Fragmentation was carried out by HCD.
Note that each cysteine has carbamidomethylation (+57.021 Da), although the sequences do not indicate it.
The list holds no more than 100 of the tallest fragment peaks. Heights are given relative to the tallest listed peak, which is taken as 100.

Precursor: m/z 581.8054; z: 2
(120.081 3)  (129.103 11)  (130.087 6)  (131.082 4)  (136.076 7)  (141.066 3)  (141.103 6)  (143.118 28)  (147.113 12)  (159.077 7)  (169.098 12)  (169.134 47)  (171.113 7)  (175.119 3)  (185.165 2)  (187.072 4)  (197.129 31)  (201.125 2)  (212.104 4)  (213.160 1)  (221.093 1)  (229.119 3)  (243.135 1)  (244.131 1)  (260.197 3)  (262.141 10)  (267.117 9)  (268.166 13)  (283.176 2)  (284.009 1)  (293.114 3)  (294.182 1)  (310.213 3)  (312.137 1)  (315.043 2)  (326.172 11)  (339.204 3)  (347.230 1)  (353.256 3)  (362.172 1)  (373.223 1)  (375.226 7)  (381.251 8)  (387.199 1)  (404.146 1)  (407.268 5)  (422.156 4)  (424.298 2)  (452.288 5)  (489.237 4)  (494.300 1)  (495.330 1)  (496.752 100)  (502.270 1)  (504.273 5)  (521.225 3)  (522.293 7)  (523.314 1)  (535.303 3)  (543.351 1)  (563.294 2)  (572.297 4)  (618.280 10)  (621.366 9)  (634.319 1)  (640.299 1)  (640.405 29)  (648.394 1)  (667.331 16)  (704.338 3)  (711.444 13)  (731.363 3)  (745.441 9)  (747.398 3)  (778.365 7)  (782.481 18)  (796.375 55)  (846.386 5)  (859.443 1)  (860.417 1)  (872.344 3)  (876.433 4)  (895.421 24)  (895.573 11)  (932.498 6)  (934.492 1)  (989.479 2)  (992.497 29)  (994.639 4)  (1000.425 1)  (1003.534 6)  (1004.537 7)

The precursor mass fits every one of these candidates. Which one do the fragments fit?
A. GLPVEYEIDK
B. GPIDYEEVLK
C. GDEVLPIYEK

Candidate A. Matches among the b and y ions: 10 for A, 3 for B and 1 for C.

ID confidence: high, 99%
Peak identities:
- 496.752: y8++
- 796.375: y6
- 169.134: internal PV-CO
- 197.129: internal PV
- 992.497: y8
- 143.118: a2
- 667.331: y5
- 268.166: b3
- 147.113: y1
- 129.103: y1-H2O
- 326.172: internal PVE
- 262.141: y2
- 618.280: internal PVEYE
- 778.365: y6-H2O
- 375.226: y3
- 171.113: b2
- 136.076: Imm-Y
- 130.087: y1-NH3
- 504.273: y4
- 489.237: internal PVEY
- 422.156: internal EYE
- 310.213: internal LPV
- 521.225: internal VEYE
- 293.114: internal EY
- 731.363: internal PVEYEI
- 229.119: internal VE
- 201.125: internal VE-CO
- 243.135: internal EI
- 404.146: internal EYE-H2O
- 244.131: y2-H2O